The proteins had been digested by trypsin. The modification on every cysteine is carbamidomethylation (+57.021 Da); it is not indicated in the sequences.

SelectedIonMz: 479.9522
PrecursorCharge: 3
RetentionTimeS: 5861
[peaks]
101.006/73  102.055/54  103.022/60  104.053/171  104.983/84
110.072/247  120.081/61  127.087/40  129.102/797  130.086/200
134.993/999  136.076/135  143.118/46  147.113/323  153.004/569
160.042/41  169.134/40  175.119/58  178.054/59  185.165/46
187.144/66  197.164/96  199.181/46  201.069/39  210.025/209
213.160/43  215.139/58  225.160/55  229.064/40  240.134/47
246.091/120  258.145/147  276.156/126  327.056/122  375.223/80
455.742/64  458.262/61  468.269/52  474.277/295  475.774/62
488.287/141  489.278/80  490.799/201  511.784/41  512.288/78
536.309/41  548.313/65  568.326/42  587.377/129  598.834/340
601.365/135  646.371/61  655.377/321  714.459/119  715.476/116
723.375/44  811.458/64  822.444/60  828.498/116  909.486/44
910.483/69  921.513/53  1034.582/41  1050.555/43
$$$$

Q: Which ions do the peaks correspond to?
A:
102.055	imm(E)
110.072	imm(H)
129.102	y1-H2O
130.086	y1-NH3
147.113	y1
225.160	b2-NH3
258.145	y2-H2O
276.156	y2
375.223	y3
458.262	b4
474.277	precursor-NH3+++
475.774	b9++
490.799	y9++
548.313	y10++
587.377	y5
598.834	y11++
646.371	b12++
655.377	y12++
715.476	y6
723.375	b7

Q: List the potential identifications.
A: KLTDAGHKVIVEK
Reliability: almost certain
Could also be: none in contention

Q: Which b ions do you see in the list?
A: b4, b7, b9 and b12.